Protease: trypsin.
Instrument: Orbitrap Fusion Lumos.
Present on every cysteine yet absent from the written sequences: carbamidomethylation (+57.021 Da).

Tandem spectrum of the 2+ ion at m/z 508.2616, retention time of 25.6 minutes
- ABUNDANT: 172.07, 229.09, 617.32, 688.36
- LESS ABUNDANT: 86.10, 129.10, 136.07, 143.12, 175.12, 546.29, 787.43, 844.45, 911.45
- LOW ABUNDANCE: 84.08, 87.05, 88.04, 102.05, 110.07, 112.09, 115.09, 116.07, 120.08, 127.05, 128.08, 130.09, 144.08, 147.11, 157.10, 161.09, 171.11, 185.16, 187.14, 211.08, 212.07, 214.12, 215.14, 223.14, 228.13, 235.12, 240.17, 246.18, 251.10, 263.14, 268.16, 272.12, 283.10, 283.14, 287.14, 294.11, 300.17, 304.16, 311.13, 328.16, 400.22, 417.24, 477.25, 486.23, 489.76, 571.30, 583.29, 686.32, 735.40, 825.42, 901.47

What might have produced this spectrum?
NGGVAAEIER
Assignment confidence: 99%

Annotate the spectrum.
ion	m/z
imm. L/I	86.10
a1	87.05
imm. E	102.05
imm. R-17	112.09
internal GV-28	129.10
internal VA-28	143.12
a2	144.08
internal GV	157.10
internal VA	171.11
b2	172.07
y1	175.12
b3-18	211.08
b3-17	212.07
internal GGV	214.12
internal GVA	228.13
b3	229.09
internal AAE	272.12
y2-17	287.14
a4	300.17
y2	304.16
b4-17	311.13
b4	328.16
y3-17	400.22
y3	417.24
y4	546.29
y5	617.32
y6	688.36
y7	787.43
y8	844.45
y9	901.47

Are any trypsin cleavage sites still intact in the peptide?
No missed sites.